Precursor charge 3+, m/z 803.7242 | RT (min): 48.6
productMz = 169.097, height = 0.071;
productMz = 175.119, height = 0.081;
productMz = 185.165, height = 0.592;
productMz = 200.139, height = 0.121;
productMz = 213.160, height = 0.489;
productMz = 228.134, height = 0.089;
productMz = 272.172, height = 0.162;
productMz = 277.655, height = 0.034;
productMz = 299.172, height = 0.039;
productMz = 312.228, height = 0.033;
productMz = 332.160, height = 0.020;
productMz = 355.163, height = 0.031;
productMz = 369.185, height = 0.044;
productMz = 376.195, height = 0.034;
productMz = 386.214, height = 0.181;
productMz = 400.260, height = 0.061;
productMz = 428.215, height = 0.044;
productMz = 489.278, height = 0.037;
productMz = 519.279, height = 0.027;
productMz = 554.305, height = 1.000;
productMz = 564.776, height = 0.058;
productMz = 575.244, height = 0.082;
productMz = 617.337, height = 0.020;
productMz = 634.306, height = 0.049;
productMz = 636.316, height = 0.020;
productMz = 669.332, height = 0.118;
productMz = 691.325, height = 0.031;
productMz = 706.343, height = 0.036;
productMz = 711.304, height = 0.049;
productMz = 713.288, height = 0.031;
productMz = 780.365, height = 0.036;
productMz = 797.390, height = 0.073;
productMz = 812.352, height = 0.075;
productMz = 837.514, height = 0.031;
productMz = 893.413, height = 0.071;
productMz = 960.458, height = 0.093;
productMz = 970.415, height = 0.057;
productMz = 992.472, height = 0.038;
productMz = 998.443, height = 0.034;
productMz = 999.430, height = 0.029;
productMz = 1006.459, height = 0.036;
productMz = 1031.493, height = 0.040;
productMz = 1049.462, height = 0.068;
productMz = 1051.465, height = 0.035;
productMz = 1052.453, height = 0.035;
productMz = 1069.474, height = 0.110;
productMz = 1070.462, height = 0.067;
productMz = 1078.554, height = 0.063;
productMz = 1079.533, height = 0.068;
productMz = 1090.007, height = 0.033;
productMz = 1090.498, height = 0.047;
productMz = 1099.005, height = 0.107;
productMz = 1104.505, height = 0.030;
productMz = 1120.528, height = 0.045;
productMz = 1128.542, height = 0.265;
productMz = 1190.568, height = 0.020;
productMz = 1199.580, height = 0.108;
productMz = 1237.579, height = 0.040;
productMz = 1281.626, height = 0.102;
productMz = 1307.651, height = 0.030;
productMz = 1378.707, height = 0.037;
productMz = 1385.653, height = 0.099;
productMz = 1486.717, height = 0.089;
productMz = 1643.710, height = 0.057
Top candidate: IVVSSDNAHTWAPAYQDPAPGGR (confidence 99%)
Formula: C106H157N31O34; Precursor mass error: -0.1 ppm; Matched intensity: 67%; Backbone bonds with an ion: 13 of 22; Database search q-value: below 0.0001; Protein match: Ig domain protein (MXAN_5098, Q1D271); Protein's organism: Myxococcus xanthus; Measured neutral mass: 2408.151 Da; Stretches of unproven order: I1-V2, S4-H9, P18-A19, P20-G22
Labelled peaks:
* 554.31 = y6+
* 185.17 = a2+
* 213.16 = b2+
* 1128.54 = y11+
* 386.21 = y4+
* 669.33 = y7+
* 1199.58 = y12+
* 1099.01 = y21++
* 1281.63 = b12+
* 1385.65 = y13+
* 960.46 = y9+
* 1486.72 = y14+
* 575.24 = internal-PAYQD
* 175.12 = y1+
* 797.39 = y8+
* 169.10 = internal-AP
* 564.78 = y11++
* 1090.50 = y21-NH3++
* 369.19 = y4-NH3+
* 1031.49 = y10+
* 780.37 = y8-NH3+
* 277.66 = y6++
* 312.23 = b3+
* 1090.01 = y21-H2O++
* 332.16 = internal-PAY

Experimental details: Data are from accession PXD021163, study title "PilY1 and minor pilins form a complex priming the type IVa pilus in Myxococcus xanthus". The specimen is from Myxococcus xanthus DK 1622. The sample: strain: DK1622 derivative. Proteins were proteolysed with trypsin. Source instrument: Q Exactive.